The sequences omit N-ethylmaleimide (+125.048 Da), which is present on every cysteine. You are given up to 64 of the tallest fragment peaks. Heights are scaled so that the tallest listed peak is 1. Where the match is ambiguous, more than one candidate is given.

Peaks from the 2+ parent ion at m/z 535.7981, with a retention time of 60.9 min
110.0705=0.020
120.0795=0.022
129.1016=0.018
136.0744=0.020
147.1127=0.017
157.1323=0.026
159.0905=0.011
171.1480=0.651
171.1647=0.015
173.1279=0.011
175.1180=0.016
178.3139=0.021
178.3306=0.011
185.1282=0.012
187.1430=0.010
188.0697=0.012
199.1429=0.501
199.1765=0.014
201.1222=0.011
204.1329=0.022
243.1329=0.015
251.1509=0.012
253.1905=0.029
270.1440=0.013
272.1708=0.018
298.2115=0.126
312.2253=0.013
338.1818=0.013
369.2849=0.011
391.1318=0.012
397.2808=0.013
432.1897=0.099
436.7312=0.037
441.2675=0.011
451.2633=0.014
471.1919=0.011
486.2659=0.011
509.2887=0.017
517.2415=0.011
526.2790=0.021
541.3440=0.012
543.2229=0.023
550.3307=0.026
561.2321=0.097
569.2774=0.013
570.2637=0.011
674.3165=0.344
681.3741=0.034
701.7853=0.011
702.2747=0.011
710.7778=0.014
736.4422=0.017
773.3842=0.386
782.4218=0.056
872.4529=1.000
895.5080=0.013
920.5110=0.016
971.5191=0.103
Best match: VVVVLECGK
Probability: 0.99
Other possibilities: none found
Modified residues: only the fixed ones
Theoretical neutral mass: 1069.5842 Da
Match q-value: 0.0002
Order taken from the database: none
Annotated peaks: {"147.1127": "y_1", "204.1329": "y_2", "432.1897": "y_3", "561.2321": "y_4", "674.3165": "y_5", "773.3842": "y_6", "872.4529": "y_7", "436.7312": "y_7++", "971.5191": "y_8", "486.2659": "y_8++", "199.1429": "b_2", "298.2115": "b_3", "397.2808": "b_4", "129.1016": "y_1-H2O", "543.2229": "y_4-H2O", "171.1480": "a_2", "369.2849": "a_4", "243.1329": "int(LE)", "312.2253": "int(VVL)", "441.2675": "int(VVLE)", "471.1919": "int(LEC)"}
Apparently also in the isolation window: SSLTMVLYR [z=2] - y_1 175.1180, y_2 338.1818, y_3 451.2633, y_4 550.3307, y_5 681.3741, y_6 782.4218, y_7 895.5080

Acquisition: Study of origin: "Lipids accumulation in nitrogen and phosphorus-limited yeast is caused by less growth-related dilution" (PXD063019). Species in the dataset: Yarrowia lipolytica and Rhodotorula toruloides. The sample: strain: IFO0880; material: cells; method: label-free data-dependent acquisition, Orbitrap Fusion Lumos. Peptides were produced with trypsin as the protease. Fragmentation mode: HCD.